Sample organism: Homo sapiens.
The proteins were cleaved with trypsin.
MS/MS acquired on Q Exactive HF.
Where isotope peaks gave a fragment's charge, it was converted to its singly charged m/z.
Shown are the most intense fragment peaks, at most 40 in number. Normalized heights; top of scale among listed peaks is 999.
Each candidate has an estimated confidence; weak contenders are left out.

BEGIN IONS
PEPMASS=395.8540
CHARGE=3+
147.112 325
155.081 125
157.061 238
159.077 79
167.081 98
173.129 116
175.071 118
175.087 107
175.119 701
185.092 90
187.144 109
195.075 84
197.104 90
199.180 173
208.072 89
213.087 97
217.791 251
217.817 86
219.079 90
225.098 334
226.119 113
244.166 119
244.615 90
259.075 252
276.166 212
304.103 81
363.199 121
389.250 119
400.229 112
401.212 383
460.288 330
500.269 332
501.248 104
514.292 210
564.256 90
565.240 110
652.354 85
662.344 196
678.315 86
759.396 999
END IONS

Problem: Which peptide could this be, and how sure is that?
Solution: SDSHPSDALTR
ID confidence: very high, 99%

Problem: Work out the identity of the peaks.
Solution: {"a2": 175.071, "y1": 175.119, "y2": 276.166, "y3": 389.250, "y4": 460.288, "y6": 662.344, "y7": 759.396}

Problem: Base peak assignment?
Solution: That's y7 at m/z 759.396, in other words the last 7 residues (PSDALTR), charge 1+.

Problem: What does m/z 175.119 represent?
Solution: Ion: y1. m/z: 175.119. Corresponds to the last residue (R), charge 1+.

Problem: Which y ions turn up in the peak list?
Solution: y1, y2, y3, y4, y6 and y7.

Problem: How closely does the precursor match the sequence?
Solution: Theoretical m/z = 395.8547, thus error = -1.7 ppm.